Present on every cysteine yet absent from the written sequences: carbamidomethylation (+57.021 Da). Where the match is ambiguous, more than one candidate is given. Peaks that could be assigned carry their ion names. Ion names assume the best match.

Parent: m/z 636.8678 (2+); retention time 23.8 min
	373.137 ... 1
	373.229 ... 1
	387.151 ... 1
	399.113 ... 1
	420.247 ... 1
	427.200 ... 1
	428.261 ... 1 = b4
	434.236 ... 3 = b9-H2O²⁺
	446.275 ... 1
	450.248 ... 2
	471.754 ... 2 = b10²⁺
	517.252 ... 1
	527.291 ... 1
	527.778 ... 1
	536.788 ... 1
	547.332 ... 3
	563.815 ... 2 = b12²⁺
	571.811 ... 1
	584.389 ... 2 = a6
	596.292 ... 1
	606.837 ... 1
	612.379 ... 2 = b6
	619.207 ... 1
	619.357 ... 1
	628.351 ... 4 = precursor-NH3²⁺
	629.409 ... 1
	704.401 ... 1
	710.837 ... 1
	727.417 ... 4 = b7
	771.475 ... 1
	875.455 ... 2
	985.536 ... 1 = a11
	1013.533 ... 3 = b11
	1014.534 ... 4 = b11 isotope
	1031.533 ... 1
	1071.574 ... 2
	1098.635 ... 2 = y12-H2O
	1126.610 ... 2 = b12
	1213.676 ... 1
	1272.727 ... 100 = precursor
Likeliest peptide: RAVTALDTGGAIK (confidence 99%)
Modifications: none
Calculated mass: 1271.7197 Da
Mass error: +1.0 ppm
Matched intensity: 79%
Taxon: Caulobacter vibrioides

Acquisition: The material is from Caulobacter vibrioides NA1000. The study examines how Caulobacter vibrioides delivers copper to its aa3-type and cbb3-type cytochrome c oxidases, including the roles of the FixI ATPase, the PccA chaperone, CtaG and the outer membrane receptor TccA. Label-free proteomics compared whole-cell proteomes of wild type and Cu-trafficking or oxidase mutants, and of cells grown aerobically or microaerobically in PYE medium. Sample details: strain: NA1000; material: whole cells. Proteolytic enzyme: trypsin. The mass spectrometer was timsTOF Pro.